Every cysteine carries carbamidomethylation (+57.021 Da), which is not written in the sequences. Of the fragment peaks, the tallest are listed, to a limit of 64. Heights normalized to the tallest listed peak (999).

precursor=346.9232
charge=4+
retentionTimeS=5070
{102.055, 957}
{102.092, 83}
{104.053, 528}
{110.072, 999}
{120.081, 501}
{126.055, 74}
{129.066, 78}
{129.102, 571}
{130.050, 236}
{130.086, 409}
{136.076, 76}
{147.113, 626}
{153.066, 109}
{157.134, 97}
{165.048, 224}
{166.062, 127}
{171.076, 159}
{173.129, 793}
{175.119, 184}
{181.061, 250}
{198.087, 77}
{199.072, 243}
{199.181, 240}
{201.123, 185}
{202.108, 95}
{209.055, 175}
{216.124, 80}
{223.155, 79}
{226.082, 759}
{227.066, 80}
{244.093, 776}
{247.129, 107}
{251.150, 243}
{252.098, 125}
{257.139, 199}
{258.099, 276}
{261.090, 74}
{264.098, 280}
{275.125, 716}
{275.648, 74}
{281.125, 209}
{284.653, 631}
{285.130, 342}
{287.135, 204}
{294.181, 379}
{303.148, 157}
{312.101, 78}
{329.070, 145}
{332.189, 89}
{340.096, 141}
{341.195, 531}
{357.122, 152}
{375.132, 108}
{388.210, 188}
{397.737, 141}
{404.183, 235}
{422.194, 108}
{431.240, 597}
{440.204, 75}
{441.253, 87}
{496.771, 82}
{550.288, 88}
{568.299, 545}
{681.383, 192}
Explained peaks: H immonium = 110.072, a1 = 102.055, internal-SL-CO = 173.129, b2 = 244.093, b2-H2O = 226.082, internal-HH = 275.125, y4^2+ = 284.653, y1 = 147.113, y3 = 431.240, y1-H2O = 129.102, y4 = 568.299, y5^2+ = 341.195, M immonium = 104.053, F immonium = 120.081, y1-NH3 = 130.086, y2 = 294.181, internal-IH = 251.150, y5 = 681.383, internal-IHH = 388.210, internal-SL = 201.123, b3-H2O = 357.122, y6^2+ = 397.737, b3 = 375.132, internal-HHF = 422.194, internal-HH-CO = 247.129, y4-H2O = 550.288, y7^2+ = 441.253, y8-H2O^2+ = 496.771, y3^2+ = 216.124, b2-NH3 = 227.066, internal-IH-CO = 223.155, internal-ME = 261.090
Suggested sequence: ENMESLIHHFK [confident, 99%]
PTMs: none
Formula: C61H93N17O18S
Monoisotopic mass: 1383.6605 Da
Cleavages seen: 9 of 10
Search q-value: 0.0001
Neutral mass: 1383.664 Da
Order not fixed by the main ion series: E1-N2

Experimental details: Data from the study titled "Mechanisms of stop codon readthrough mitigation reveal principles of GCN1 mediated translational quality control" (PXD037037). The study's record names Caenorhabditis elegans and Homo sapiens. The proteins underwent trypsin digestion. Mass spectrometer: Q Exactive HF. Fragmentation method: HCD.